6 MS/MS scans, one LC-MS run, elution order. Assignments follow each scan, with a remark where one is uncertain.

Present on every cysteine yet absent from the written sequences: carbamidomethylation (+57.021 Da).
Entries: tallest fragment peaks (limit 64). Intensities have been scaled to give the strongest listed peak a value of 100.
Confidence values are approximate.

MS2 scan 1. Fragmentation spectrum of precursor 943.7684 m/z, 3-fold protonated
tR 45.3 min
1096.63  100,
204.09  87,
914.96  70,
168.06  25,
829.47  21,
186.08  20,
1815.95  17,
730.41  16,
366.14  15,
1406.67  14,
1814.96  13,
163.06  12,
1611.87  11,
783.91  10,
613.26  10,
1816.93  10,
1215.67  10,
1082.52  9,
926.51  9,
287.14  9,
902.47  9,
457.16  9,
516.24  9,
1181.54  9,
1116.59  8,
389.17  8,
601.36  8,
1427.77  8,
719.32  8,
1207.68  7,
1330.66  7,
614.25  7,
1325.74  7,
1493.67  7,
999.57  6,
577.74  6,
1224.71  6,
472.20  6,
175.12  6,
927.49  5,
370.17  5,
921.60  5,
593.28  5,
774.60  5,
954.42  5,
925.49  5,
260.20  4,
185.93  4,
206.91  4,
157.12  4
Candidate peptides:
* AN(+1216.42)TTQPGIVEGGQVLK picked at isotope +1: 90%
Calculated monoisotopic mass: 2827.2857 Da
Cleavages seen: 8 of 15
Observed mass: 2828.283 Da (M+1 peak)
Fragment assignments: 260.20 y2, 601.36 y6, 730.41 y7, 829.47 y8, 999.57 y10, 1096.63 y11, 1224.71 y12, 1325.74 y13, 287.14 b3, 516.24 b5, 1207.68 y12-NH3, 370.17 b4-H2O, 168.06 oxonium HexNAc-2H2O, 186.08 oxonium HexNAc-H2O, 204.09 oxonium HexNAc, 366.14 oxonium HexHexNAc, 1611.87 Y0, 1814.96 Y1, 1815.95 Y1 13C

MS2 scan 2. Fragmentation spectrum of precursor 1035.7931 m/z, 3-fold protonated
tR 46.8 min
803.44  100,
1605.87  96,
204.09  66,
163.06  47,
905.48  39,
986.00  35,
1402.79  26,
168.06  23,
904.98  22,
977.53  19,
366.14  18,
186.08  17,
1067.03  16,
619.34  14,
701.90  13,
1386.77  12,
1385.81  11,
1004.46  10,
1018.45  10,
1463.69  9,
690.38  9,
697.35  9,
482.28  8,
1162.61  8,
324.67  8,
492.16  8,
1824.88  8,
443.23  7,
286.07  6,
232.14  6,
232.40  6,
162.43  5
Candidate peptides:
* IVN(+1702.58)VSSLAHHLGR: 90%
Calculated monoisotopic mass: 3104.3654 Da
Cleavages seen: 5 of 12
Observed mass: 3104.357 Da
Fragment assignments: 232.14 y2, 482.28 y4, 619.34 y5, 690.38 y6, 977.53 y9, 168.06 oxonium HexNAc-2H2O, 186.08 oxonium HexNAc-H2O, 204.09 oxonium HexNAc, 366.14 oxonium HexHexNAc, 701.90 Y0^2+, 803.44 Y1^2+, 904.98 Y2^2+, 986.00 Y3^2+, 1067.03 Y4^2+, 1402.79 Y0, 1605.87 Y1, 905.48 Y2^2+ 13C

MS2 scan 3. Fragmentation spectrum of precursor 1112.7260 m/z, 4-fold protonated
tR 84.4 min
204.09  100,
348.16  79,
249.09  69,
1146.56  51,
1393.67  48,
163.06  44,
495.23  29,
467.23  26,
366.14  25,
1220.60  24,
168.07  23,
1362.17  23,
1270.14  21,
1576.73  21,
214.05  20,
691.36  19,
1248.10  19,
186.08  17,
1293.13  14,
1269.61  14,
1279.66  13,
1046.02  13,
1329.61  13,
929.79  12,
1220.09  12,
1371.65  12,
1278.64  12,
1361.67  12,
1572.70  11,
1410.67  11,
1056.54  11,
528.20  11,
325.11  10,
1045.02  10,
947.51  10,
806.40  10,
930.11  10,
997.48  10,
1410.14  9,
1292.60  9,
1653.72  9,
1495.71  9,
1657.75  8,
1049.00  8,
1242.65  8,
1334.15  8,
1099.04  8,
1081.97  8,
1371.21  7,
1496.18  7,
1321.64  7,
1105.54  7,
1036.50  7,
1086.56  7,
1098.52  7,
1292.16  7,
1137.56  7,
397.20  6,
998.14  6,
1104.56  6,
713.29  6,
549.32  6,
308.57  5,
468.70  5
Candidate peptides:
* TM(+15.99)VFPVMYLN(+1864.63)ESVHIDKETASR: 90%
Calculated monoisotopic mass: 4446.8851 Da
Cleavages seen: 8 of 21
Observed mass: 4446.875 Da
Fragment assignments: 691.36 y6, 806.40 y7, 1056.54 y9, 1242.65 y11, 1045.02 y18^2+, 249.09 b2, 348.16 b3, 495.23 b4, 1098.52 b9, 1036.50 y18-NH3^2+, 1410.67 b12-H2O, 467.23 a4, 168.07 oxonium HexNAc-2H2O, 186.08 oxonium HexNAc-H2O, 204.09 oxonium HexNAc, 366.14 oxonium HexHexNAc, 528.20 oxonium Hex2HexNAc, 1292.16 Y0^2+, 1393.67 Y1^2+

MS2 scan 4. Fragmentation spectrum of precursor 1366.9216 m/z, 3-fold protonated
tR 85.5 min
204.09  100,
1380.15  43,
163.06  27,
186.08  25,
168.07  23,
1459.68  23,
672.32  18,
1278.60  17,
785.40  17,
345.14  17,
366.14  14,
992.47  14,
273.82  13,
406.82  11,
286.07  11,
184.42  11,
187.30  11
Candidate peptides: unidentified
Observed mass: 4097.743 Da

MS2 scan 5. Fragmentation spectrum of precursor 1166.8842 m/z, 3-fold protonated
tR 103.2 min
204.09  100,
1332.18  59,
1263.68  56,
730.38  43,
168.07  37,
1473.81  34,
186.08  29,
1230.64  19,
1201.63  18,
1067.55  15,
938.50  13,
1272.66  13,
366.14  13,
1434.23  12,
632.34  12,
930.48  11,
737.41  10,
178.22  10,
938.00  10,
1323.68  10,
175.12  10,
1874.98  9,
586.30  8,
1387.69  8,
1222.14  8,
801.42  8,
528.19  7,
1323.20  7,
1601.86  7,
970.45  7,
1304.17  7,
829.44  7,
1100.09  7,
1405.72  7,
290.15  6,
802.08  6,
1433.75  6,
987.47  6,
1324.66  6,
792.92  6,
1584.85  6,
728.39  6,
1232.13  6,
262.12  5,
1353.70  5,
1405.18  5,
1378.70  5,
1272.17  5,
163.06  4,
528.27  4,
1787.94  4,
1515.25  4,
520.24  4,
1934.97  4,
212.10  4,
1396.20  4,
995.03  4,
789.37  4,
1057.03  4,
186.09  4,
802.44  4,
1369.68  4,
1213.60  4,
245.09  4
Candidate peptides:
* FNPNISWQPIPVHTVPITEDR plus an N-glycan near 1038 Da; its composition is open: 90%
Observed mass: 3497.631 Da
Fragment assignments: 175.12 y1, 290.15 y2, 520.24 y4, 730.38 y6, 829.44 y7, 930.48 y8, 1067.55 y9, 1263.68 y11, 632.34 y11^2+, 1473.81 y13, 737.41 y13^2+, 1601.86 y14, 1787.94 y15, 1874.98 y16, 938.00 y16^2+, 1100.09 y19^2+, 262.12 b2, 586.30 b5, 987.47 b8, 728.39 y13-H2O^2+, 1584.85 y14-NH3, 792.92 y14-NH3^2+, 245.09 b2-NH3, 970.45 b8-NH3, 168.07 oxonium HexNAc-2H2O, 186.08 oxonium HexNAc-H2O, 204.09 oxonium HexNAc, 366.14 oxonium HexHexNAc, 528.19 oxonium Hex2HexNAc, 1230.64 Y0^2+, 1332.18 Y1^2+, 1405.18 Y1+Fuc^2+, 212.10 internal-NP, 938.50 y16^2+ 13C

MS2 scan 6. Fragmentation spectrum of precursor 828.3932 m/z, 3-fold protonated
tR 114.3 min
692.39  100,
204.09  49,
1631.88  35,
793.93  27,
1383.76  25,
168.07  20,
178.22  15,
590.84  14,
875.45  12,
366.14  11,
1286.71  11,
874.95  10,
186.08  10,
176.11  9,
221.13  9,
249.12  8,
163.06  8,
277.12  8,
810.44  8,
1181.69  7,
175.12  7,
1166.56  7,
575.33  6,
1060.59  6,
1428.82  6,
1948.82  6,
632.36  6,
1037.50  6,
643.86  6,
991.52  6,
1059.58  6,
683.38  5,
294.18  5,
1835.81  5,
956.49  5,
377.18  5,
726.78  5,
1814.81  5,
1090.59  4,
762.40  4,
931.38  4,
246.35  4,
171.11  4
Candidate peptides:
* FTPPVVN(+1054.37)VTWLR: 90%
Calculated monoisotopic mass: 2482.1626 Da
Cleavages seen: 3 of 11
Observed mass: 2482.158 Da
Fragment assignments: 175.12 y1, 575.33 y4, 590.84 y10^2+, 249.12 b2, 632.36 y11-H2O^2+, 221.13 a2, 168.07 oxonium HexNAc-2H2O, 186.08 oxonium HexNAc-H2O, 204.09 oxonium HexNAc, 366.14 oxonium HexHexNAc, 1428.82 Y0, 1631.88 Y1, 294.18 internal-PPV

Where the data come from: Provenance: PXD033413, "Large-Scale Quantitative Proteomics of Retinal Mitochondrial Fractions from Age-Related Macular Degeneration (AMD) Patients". Taxon: Homo sapiens. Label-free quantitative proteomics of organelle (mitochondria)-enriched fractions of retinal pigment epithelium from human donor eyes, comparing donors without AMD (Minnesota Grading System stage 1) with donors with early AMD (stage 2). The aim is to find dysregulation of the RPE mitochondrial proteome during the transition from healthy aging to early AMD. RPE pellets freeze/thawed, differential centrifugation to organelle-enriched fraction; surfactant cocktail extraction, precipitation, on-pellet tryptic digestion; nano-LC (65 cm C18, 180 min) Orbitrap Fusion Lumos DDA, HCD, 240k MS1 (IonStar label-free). Conditions of this sample: material: retinal pigment epithelium, organelle-enriched fraction; clinical group: early AMD (Minnesota Grading System stage 2). Protease: trypsin. Instrument used: Orbitrap Fusion Lumos.